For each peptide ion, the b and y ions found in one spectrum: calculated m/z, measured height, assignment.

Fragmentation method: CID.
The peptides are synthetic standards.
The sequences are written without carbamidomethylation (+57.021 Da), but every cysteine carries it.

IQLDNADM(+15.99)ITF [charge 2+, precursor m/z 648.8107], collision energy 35
242.150	11	b2
267.134	47	y2
355.234	17	b3
380.218	9	y3
470.261	15	b4
527.253	19	y4
584.304	23	b5
655.341	11	b6
713.317	17	y6
770.368	19	b7
827.360	17	y7
917.403	30	b8
942.387	23	y8
1030.487	100	b9
1055.471	8	y9
1131.535	47	b10

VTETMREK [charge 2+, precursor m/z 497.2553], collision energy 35
201.123	19	b2
276.155	5	y2
330.166	7	b3
332.676	5	y5(2+)
359.681	2	b6(2+)
397.197	14	y6(2+)
424.203	19	b7(2+)
431.214	7	b4
432.257	12	y3
447.721	100	y7(2+)
563.297	9	y4
664.345	44	y5
718.355	9	b6
793.387	58	y6
847.398	19	b7
894.435	12	y7

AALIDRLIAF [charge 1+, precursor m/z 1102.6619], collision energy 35
369.250	2	b4
484.277	2	b5
619.393	100	y5
640.378	33	b6
734.420	6	y6
753.462	10	b7
847.504	4	y7
866.546	23	b8
937.583	62	b9
960.588	6	y8
1031.625	4	y9

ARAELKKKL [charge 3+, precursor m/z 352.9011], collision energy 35
132.102	2	y1
315.239	100	y5(2+)
335.206	25	b6(2+)
388.292	5	y3
399.253	9	b7(2+)
428.225	49	b4
463.301	25	b8(2+)
516.387	5	y4
541.309	4	b5
669.404	5	b6
797.499	4	b7

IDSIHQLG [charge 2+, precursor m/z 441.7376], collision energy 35
189.123	3	y2
229.118	50	b2
283.650	1	b5(2+)
316.150	5	b3
317.182	4	y3
327.682	5	y6(2+)
347.680	8	b6(2+)
385.196	2	y7(2+)
404.222	85	b7(2+)
429.234	3	b4
454.241	14	y4
566.293	6	b5
567.325	7	y5
654.357	100	y6
694.352	21	b6
769.384	27	y7

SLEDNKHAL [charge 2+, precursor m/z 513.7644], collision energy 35
201.123	32	b2
203.139	12	y2
291.672	5	y5(2+)
330.166	6	b3
340.198	14	y3
349.185	2	y6(2+)
412.698	48	b7(2+)
413.706	38	y7(2+)
445.193	6	b4
448.217	100	b8(2+)
468.293	6	y4
470.248	17	y8(2+)
559.236	2	b5
582.336	18	y5
687.331	3	b6
697.363	35	y6
824.390	3	b7
826.405	53	y7

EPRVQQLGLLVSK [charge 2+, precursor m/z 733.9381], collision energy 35
234.145	1	y2
333.213	2	y3
446.297	2	y4
511.293	2	b9(2+)
567.835	8	b10(2+)
616.403	1	y6
617.369	1	b11(2+)
660.885	2	b12(2+)
669.417	100	y12(2+)
851.473	1	b7
908.495	3	b8
1021.579	2	b9
1134.663	11	b10
1233.731	3	b11

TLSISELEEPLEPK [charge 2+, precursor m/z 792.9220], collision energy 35
244.166	22	y2
302.171	2	b3
373.208	7	y3
415.255	1	b4
502.287	2	b5
583.345	70	y5
585.798	2	y10(2+)
631.330	4	b6
642.340	3	y11(2+)
685.856	6	y12(2+)
712.388	43	y6
742.398	2	y13(2+)
744.414	6	b7
841.430	46	y7
873.456	9	b8
954.514	31	y8
1002.499	24	b9
1083.557	16	y9
1099.552	1	b10
1170.589	40	y10
1212.636	16	b11
1283.673	6	y11
1341.678	100	b12
1370.705	16	y12